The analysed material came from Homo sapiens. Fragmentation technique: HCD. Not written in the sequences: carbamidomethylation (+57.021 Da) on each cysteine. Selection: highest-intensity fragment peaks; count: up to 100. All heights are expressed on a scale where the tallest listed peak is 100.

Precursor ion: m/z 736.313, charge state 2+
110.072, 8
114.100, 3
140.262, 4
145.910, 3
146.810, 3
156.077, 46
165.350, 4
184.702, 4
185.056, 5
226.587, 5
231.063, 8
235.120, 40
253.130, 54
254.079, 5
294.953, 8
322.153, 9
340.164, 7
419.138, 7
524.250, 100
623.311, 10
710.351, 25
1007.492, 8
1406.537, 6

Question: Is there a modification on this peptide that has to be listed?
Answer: None to report.

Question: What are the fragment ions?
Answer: 110.072: immonium H, 156.077: y(1), 231.063: b(2), 235.120: y(2)-H2O, 253.130: y(2), 322.153: y(3)-H2O, 340.164: y(3), 524.250: y(5), 623.311: y(6), 710.351: y(7)

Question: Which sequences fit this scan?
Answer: DDSSEDISVPSSPH
P(correct): 0.99

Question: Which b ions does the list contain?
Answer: b2.

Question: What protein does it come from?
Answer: Cyclic AMP-dependent transcription factor ATF-2 (ATF2, P15336), residues 435 to 448.

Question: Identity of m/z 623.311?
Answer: The ion observed at m/z 623.311 is y(6). It represents the last 6 residues (VPSSPH), charge 1+.